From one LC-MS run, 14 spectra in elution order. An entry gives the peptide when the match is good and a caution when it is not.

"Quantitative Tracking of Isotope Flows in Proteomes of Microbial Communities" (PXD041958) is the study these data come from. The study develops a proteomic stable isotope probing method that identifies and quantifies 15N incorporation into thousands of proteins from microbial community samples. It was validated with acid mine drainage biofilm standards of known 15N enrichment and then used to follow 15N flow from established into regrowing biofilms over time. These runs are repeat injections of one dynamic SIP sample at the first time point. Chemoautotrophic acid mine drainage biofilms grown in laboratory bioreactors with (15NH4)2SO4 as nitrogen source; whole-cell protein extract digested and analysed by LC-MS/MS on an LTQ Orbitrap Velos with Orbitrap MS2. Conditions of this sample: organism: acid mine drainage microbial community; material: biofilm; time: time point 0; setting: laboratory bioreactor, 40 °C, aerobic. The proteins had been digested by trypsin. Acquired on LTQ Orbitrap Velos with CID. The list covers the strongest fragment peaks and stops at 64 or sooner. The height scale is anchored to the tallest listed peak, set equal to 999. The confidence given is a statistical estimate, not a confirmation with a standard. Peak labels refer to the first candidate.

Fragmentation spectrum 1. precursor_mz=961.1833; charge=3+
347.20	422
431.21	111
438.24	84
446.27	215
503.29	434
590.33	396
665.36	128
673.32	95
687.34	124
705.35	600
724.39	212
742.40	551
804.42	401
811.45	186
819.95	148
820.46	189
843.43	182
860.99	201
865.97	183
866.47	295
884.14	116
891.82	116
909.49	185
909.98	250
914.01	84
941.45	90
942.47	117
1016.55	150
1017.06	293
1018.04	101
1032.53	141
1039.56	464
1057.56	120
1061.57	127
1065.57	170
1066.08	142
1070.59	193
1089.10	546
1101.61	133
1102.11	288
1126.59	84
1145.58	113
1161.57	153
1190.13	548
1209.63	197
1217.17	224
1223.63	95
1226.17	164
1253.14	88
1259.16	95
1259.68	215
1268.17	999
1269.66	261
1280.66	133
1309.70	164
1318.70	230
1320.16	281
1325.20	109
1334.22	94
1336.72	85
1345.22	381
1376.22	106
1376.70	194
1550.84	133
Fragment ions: 347.20 [y3] | 431.21 [b4] | 446.27 [y4] | 503.29 [y5] | 590.33 [y6] | 687.34 [y7-H2O] | 705.35 [y7] | 724.39 [b7-H2O] | 742.40 [b7] | 804.42 [y8] | 1032.53 [y10] | 1039.56 [b10] | 1061.57 [y21-H2O 2+] | 1161.57 [y11] | 1217.17 [y24-H2O 2+] | 1226.17 [y24 2+] | 1325.20 [y26-H2O 2+] | 1334.22 [y26 2+]
Matches:
1) TISEPTLPLSGADILLVEDIVDSGVTAR [90%]
Modifications: none
Measured neutral mass: 2880.528 Da
Order not shown by the fragments: T1-I2, S3-E4, P5-L7, P8-S10, G11-V17, D19-I20, T26-R28

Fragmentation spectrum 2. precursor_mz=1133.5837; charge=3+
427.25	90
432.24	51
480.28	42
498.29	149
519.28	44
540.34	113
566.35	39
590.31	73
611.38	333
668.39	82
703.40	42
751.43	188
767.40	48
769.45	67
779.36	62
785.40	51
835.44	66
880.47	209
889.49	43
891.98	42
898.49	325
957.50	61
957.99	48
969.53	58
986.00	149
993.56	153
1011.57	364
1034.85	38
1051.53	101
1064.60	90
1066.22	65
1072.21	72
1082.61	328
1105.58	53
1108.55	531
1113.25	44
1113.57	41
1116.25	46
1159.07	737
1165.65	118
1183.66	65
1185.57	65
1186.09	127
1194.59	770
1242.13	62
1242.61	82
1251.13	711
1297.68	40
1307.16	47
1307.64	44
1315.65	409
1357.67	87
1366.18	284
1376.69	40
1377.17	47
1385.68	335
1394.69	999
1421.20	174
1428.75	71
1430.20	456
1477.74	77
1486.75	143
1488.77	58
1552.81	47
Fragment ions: 427.25 [b4] | 432.24 [y4] | 540.34 [b5] | 611.38 [b6] | 668.39 [b7] | 751.43 [b8-H2O] | 769.45 [b8] | 779.36 [y7] | 835.44 [y17 2+] | 880.47 [b9-H2O] | 891.98 [y18 2+] | 898.49 [b9] | 957.50 [y19 2+] | 986.00 [y20 2+] | 993.56 [b10-H2O] | 1011.57 [b10] | 1051.53 [y21 2+] | 1064.60 [b11-H2O] | 1072.21 [y32 3+] | 1082.61 [b11] | 1108.55 [y22 2+] | 1159.07 [y23 2+] | 1165.65 [b12-H2O] | 1183.66 [b12] | 1185.57 [y24-H2O 2+] | 1186.09 [y24-NH3 2+] | 1194.59 [y24 2+] | 1242.13 [y25-H2O 2+] | 1242.61 [y25-NH3 2+] | 1251.13 [y25 2+] | 1315.65 [y26 2+] | 1357.67 [y13] | 1366.18 [y27 2+] | 1385.68 [y28-H2O 2+] | 1394.69 [y28 2+] | 1421.20 [y29-H2O 2+] | 1428.75 [b14] | 1430.20 [y29 2+] | 1477.74 [y30-H2O 2+] | 1486.75 [y30 2+]
Matches:
1) IALELAGTELATNMGMLGALAGLTHAVTMDGLDK [99%]
Modifications: none
Measured neutral mass: 3397.729 Da
Order not shown by the fragments: I1-A2, L3-E4, G18-A21, G22-V27, T28-D30, G31-K34

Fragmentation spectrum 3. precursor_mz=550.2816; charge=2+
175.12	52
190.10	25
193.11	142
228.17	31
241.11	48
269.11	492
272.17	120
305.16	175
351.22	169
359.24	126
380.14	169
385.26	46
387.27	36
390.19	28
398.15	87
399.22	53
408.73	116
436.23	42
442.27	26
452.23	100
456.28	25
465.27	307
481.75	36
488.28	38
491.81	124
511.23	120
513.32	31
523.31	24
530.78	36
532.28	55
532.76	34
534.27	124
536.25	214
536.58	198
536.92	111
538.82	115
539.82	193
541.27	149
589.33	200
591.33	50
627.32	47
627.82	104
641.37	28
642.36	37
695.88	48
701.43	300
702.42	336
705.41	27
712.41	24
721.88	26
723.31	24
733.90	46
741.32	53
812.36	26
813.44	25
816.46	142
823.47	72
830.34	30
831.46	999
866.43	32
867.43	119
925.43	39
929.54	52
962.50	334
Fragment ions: 175.12 [y1] | 241.11 [a2] | 269.11 [b2] | 359.24 [y3] | 380.14 [b3-H2O] | 398.15 [b3] | 481.75 [y8 2+] | 488.28 [y4] | 511.23 [b4] | 541.27 [parent-H2O 2+] | 589.33 [y5] | 702.42 [y6] | 723.31 [b6-H2O] | 741.32 [b6] | 812.36 [b7] | 813.44 [y7-H2O] | 831.46 [y7] | 962.50 [y8]
Matches:
1) HMEITEAIR [99%]
Modifications: none
Measured neutral mass: 1098.549 Da
Order not shown by the fragments: none

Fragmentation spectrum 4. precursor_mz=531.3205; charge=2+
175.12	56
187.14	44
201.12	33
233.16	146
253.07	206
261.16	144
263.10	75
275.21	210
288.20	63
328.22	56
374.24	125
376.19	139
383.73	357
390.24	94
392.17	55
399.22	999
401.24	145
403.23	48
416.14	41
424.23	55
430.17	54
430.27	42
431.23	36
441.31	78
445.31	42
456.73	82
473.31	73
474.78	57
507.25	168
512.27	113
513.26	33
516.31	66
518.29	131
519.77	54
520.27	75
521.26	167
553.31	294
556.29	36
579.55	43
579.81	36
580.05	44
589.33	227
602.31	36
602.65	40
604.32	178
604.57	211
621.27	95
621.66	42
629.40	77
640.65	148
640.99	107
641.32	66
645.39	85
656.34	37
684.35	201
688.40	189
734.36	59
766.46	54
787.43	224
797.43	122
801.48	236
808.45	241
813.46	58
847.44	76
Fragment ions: 233.16 [a2] | 261.16 [b2] | 275.21 [y2] | 374.24 [b3] | 401.24 [y8 2+] | 445.31 [a4] | 473.31 [b4] | 474.78 [y9 2+] | 518.29 [y5] | 589.33 [y6] | 688.40 [y7] | 787.43 [b8] | 801.48 [y8]
Matches:
1) LFLVAGADKK [99%]
Modifications: none
Measured neutral mass: 1060.626 Da
Order not shown by the fragments: G6-D8

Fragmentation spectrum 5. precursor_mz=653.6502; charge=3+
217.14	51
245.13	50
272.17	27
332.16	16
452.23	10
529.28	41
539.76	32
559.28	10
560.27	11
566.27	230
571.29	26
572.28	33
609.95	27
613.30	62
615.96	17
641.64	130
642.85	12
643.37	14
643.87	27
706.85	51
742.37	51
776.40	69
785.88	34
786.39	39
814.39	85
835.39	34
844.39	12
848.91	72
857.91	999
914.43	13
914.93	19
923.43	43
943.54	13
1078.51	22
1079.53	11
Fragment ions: 217.14 [a2] | 245.13 [b2] | 272.17 [y2] | 332.16 [b3] | 571.29 [y10 2+] | 572.28 [y17 3+] | 615.96 [y18 3+] | 706.85 [y13 2+] | 742.37 [y14 2+] | 785.88 [y15 2+] | 786.39 [y6] | 814.39 [y16 2+] | 835.39 [b17-H2O 2+] | 844.39 [b17 2+] | 848.91 [y17-H2O 2+] | 857.91 [y17 2+] | 914.43 [y18-H2O 2+] | 914.93 [y18-NH3 2+] | 923.43 [y18 2+]
Matches:
1) LMSGSADGVGVQATFHEPR [99%]
Modifications: none
Measured neutral mass: 1957.929 Da
Order not shown by the fragments: D7-V9, G10-A13, T14-E17, P18-R19

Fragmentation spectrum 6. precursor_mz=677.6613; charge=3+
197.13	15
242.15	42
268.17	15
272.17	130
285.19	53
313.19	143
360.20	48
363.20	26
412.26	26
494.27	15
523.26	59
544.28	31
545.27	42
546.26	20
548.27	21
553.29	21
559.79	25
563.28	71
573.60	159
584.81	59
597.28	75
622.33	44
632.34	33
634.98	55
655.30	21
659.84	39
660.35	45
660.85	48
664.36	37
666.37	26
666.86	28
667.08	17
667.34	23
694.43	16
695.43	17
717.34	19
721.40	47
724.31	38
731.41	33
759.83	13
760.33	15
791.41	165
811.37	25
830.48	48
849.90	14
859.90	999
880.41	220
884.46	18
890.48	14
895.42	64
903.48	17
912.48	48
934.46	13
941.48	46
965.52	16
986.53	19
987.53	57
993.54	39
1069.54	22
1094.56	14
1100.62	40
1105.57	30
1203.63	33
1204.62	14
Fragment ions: 242.15 [b3] | 272.17 [y2] | 285.19 [a4] | 313.19 [b4] | 597.28 [y18 3+] | 634.98 [y19 3+] | 717.34 [y14 2+] | 811.37 [y16 2+] | 859.90 [y17 2+] | 880.41 [b19 2+] | 895.42 [y18 2+] | 1203.63 [y12]
Matches:
1) GALAPGMDDGIGGAASFRDPR [90%]
Modifications: none
Measured neutral mass: 2029.962 Da
Order not shown by the fragments: G1-A2, G6-M7, G10-D19, P20-R21

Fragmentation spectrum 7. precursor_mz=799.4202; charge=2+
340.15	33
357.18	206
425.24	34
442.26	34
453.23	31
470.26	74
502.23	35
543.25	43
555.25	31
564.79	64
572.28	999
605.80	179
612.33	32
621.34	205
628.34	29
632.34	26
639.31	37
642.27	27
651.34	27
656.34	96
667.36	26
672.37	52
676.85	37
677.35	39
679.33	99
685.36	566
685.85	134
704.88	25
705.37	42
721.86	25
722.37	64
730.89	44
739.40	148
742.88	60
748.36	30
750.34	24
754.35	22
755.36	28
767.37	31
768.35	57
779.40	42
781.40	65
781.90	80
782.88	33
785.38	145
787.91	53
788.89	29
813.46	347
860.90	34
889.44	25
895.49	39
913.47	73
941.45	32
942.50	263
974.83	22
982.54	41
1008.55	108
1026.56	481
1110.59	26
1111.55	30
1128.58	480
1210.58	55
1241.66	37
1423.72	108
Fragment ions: 340.15 [b3-NH3] | 357.18 [b3] | 442.26 [a4] | 453.23 [b4-NH3] | 470.26 [b4] | 543.25 [internal NEIW] | 555.25 [y5-NH3] | 564.79 [y9 2+] | 572.28 [y5] | 612.33 [y10-H2O 2+] | 621.34 [y10 2+] | 628.34 [a5] | 639.31 [b5-NH3] | 656.34 [b5] | 667.36 [y6-H2O] | 676.85 [y11-H2O 2+] | 677.35 [y11-H2O 2+ M+1] | 685.36 [y6] | 685.85 [y11 2+] | 742.88 [y12 2+] | 767.37 [b6-H2O] | 768.35 [b6-NH3] | 785.38 [b6] | 813.46 [y7] | 913.47 [b7] | 942.50 [y8] | 1008.55 [b8-H2O] | 1026.56 [b8] | 1111.55 [y9-NH3] | 1128.58 [y9] | 1241.66 [y10] | 1423.72 [b12]
Matches:
1) LNEIWEKLPNADR [99%]
Modifications: none
Measured neutral mass: 1596.826 Da
Order not shown by the fragments: P9-D12

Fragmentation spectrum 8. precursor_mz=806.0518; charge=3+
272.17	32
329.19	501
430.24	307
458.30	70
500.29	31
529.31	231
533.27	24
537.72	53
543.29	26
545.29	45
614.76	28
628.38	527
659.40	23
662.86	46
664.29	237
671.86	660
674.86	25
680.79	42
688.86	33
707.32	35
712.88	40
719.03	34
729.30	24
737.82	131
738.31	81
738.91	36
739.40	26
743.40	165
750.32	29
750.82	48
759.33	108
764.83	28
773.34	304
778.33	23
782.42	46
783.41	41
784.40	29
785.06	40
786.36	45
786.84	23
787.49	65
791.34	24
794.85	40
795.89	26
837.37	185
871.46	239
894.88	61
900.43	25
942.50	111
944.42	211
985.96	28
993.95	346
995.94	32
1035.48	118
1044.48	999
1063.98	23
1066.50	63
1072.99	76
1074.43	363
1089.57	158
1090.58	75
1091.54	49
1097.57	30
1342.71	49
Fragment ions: 272.17 [y2] | 329.19 [y3] | 430.24 [y4] | 529.31 [y5] | 537.72 [b10 2+] | 543.29 [internal PGVFAA] | 545.29 [y11 2+] | 614.76 [b12 2+] | 628.38 [y6] | 662.86 [y14-H2O 2+] | 664.29 [b13 2+] | 671.86 [y14 2+] | 712.88 [y15-NH3 2+] | 729.30 [b14-NH3 2+] | 737.82 [b14 2+] | 743.40 [y7] | 764.83 [b15-NH3 2+] | 773.34 [b15 2+] | 782.42 [y8-H2O] | 837.37 [b17 2+] | 871.46 [y9] | 894.88 [b18 2+] | 942.50 [y10] | 944.42 [b19 2+] | 993.95 [b20 2+] | 1035.48 [b21-H2O 2+] | 1044.48 [b21 2+] | 1063.98 [b22-H2O 2+] | 1072.99 [b22 2+] | 1074.43 [b10] | 1089.57 [y11] | 1342.71 [y14]
Matches:
1) ANMHTM[+15.9949]DTGVPGVFAAGDVVTGPR [60%]
2) ANM[+15.9949]HTMDTGVPGVFAAGDVVTGPR [30%]
The peaks do not settle the modification site.
Measured neutral mass: 2415.134 Da

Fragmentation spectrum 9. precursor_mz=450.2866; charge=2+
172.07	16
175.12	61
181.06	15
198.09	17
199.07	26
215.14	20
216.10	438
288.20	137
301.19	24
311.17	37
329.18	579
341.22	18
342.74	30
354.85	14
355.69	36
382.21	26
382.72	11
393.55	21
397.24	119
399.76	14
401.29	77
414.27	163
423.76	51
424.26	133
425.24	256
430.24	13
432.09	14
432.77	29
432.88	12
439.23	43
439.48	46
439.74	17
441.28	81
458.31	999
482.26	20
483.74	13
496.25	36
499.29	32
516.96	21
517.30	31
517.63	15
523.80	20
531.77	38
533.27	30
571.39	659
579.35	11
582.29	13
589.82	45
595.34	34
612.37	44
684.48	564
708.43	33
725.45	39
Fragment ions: 175.12 [y1] | 198.09 [b2-H2O] | 199.07 [b2-NH3] | 216.10 [b2] | 288.20 [y2] | 301.19 [a3] | 311.17 [b3-H2O] | 329.18 [b3] | 341.22 [internal NLL] | 342.74 [y6 2+] | 399.76 [y7 2+] | 401.29 [y3] | 424.26 [b4-H2O] | 425.24 [b4-NH3] | 441.28 [parent-H2O 2+] | 458.31 [y4] | 482.26 [b5-NH3] | 499.29 [b5] | 571.39 [y5] | 595.34 [b6-NH3] | 612.37 [b6] | 684.48 [y6] | 708.43 [b7-NH3] | 725.45 [b7]
Matches:
1) TNLLGLIR [99%]
Modifications: none
Measured neutral mass: 898.559 Da
Order not shown by the fragments: none

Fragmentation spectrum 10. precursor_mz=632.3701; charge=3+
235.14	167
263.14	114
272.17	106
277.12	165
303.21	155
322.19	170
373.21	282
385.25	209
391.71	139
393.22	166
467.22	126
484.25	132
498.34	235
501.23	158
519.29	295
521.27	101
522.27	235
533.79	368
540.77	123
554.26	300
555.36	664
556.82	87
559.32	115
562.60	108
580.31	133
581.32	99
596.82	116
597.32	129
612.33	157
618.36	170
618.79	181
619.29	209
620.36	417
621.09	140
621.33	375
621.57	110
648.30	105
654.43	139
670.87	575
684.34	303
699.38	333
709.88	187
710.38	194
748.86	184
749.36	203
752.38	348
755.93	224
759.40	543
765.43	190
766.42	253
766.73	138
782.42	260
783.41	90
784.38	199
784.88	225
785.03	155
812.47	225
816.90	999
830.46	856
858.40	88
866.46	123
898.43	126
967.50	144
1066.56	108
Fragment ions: 272.17 [y2] | 385.25 [y3] | 498.34 [y4] | 555.36 [y5] | 556.82 [b10 2+] | 612.33 [b11-H2O 2+] | 621.33 [b11 2+] | 654.43 [y6] | 670.87 [b12 2+] | 699.38 [b13 2+] | 755.93 [b14 2+] | 812.47 [b15 2+]
Matches:
1) STTEIRPITIEVGILPR [90%]
Modifications: none
Measured neutral mass: 1894.088 Da
Order not shown by the fragments: S1-I10, P16-R17

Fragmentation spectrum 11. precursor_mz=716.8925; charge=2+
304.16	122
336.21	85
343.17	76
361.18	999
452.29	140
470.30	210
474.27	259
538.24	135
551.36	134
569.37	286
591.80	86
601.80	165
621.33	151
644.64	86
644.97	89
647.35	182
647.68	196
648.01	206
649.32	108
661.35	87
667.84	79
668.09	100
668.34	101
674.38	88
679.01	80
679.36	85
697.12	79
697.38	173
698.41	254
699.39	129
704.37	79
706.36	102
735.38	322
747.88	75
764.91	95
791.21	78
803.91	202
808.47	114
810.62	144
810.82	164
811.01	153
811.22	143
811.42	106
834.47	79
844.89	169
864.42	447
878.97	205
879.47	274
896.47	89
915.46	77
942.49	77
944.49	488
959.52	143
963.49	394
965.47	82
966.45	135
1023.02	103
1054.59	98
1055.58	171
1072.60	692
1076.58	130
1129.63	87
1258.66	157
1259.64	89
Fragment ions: 304.16 [y2] | 343.17 [y3-H2O] | 361.18 [y3] | 452.29 [b5-H2O] | 470.30 [b5] | 474.27 [y4] | 551.36 [b6-H2O] | 569.37 [b6] | 621.33 [y5] | 698.41 [b7] | 735.38 [y6] | 864.42 [y7] | 942.49 [b9-NH3] | 959.52 [b9] | 963.49 [y8] | 1054.59 [b10-H2O] | 1055.58 [b10-NH3] | 1072.60 [b10] | 1076.58 [y9] | 1129.63 [b11] | 1258.66 [b12]
Matches:
1) GSVLLVENFLGER [99%]
Modifications: none
Measured neutral mass: 1431.770 Da
Order not shown by the fragments: G1-L4

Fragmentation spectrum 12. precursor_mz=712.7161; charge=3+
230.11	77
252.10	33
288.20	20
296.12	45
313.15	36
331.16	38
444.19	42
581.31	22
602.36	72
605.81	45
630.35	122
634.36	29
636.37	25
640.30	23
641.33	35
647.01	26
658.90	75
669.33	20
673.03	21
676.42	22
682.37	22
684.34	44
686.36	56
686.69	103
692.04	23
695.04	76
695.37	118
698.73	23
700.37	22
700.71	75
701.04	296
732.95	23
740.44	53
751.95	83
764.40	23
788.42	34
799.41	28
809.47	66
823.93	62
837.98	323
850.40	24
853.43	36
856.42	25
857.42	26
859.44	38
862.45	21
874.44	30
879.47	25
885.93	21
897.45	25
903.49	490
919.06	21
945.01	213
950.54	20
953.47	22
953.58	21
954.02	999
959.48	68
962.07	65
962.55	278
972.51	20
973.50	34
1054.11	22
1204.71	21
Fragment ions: 230.11 [b2] | 313.15 [b3-H2O] | 331.16 [b3] | 444.19 [b4-H2O] | 581.31 [y4] | 602.36 [y10 2+] | 658.90 [y11 2+] | 751.95 [y13 2+] | 764.40 [y6-NH3] | 809.47 [y14 2+] | 837.98 [y15 2+] | 903.49 [y16 2+] | 945.01 [y17-H2O 2+] | 954.02 [y17 2+] | 972.51 [b18-H2O 2+]
Matches:
1) TQTMGDSVIPVLITVYKDR [90%]
Modifications: none
Measured neutral mass: 2135.126 Da
Order not shown by the fragments: T1-Q2, S7-V8, P10-V15, Y16-R19

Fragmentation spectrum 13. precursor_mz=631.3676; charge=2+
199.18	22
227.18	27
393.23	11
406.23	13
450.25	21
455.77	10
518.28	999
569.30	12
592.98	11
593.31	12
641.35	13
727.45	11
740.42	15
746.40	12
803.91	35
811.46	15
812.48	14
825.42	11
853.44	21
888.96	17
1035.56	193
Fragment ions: 199.18 [a2] | 227.18 [b2] | 393.23 [y3] | 450.25 [y4] | 518.28 [y9 2+] | 812.48 [b7] | 825.42 [y7] | 1035.56 [y9]
Matches:
1) LIPIDFIGFAR [90%]
Modifications: none
Measured neutral mass: 1260.721 Da
Order not shown by the fragments: P3-I4, D5-I7, F9-R11

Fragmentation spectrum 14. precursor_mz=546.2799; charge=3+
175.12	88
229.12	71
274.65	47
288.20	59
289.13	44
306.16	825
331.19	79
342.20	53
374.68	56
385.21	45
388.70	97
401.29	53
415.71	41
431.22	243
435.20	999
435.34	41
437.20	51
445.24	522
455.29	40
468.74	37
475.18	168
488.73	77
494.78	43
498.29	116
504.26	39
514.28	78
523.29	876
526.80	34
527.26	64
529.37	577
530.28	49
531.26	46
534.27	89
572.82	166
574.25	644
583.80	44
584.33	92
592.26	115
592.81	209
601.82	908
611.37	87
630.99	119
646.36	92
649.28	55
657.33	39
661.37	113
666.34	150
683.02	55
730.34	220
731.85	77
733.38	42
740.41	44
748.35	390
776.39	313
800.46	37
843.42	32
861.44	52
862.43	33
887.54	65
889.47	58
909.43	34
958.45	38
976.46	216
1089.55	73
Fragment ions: 175.12 [y1] | 229.12 [internal ID] | 274.65 [y4 2+] | 289.13 [y2-NH3] | 306.16 [y2] | 331.19 [y5 2+] | 342.20 [internal IDL] | 385.21 [internal GVID] | 388.70 [y6 2+] | 435.20 [y3] | 445.24 [y7 2+] | 455.29 [internal IDLL] | 475.18 [b4-H2O] | 494.78 [y8 2+] | 514.28 [y9-H2O 2+] | 523.29 [y9 2+] | 530.28 [y4-H2O] | 531.26 [y4-NH3] | 572.82 [y10 2+] | 574.25 [b5-H2O] | 592.26 [b5] | 646.36 [y11 2+] | 649.28 [b6] | 661.37 [y5] | 730.34 [b7-H2O] | 748.35 [b7] | 776.39 [y6] | 843.42 [b8-H2O] | 861.44 [b8] | 889.47 [y7] | 958.45 [b9-H2O] | 976.46 [b9] | 1089.55 [b10]
Matches:
1) ESEFVGVIDLLEMR [99%]
Modifications: none
Measured neutral mass: 1635.818 Da
Order not shown by the fragments: E1-E3